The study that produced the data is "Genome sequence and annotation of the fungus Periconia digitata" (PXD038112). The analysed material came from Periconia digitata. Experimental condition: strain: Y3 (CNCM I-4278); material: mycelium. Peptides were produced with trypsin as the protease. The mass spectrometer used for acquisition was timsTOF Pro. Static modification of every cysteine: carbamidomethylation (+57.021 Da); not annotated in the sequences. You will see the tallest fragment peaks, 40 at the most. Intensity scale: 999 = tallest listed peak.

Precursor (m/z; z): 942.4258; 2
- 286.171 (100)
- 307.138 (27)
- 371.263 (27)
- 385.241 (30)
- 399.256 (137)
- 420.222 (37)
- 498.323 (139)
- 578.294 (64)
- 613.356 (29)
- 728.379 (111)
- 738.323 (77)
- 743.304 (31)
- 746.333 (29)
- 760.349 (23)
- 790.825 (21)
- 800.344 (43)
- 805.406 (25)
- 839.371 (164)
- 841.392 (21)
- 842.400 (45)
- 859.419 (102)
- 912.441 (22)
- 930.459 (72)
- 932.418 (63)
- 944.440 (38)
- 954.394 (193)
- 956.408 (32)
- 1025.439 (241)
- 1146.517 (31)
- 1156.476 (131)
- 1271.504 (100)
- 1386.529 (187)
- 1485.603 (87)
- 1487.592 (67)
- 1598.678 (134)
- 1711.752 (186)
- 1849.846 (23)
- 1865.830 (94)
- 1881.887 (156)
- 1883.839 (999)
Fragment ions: 307.138 is y2 | 420.222 is y3 | 578.294 is y5 | 738.323 is y6 | 839.371 is y7 | 954.394 is y8 | 1025.439 is y9 | 1156.476 is y10 | 1271.504 is y11 | 1386.529 is y12 | 1485.603 is y13 | 743.304 is y13 2+ | 1598.678 is y14 | 1711.752 is y15 | 286.171 is b3 | 399.256 is b4 | 498.323 is b5 | 613.356 is b6 | 728.379 is b7 | 859.419 is b8 | 930.459 is b9 | 1146.517 is b11 | 912.441 is b9-H2O | 371.263 is a4 | 1883.839 is precursor
Candidate sequences:
1) TAIIVDDMADTCGTLCK: very high
PTMs: only the fixed ones | Intensity explained: 83% | Bond coverage: 13 of 16 | Source protein: ribose-phosphate diphosphokinase (PDIGIT_LOCUS12339, A0A9W4UQL1) | Neutral mass: 1882.837 Da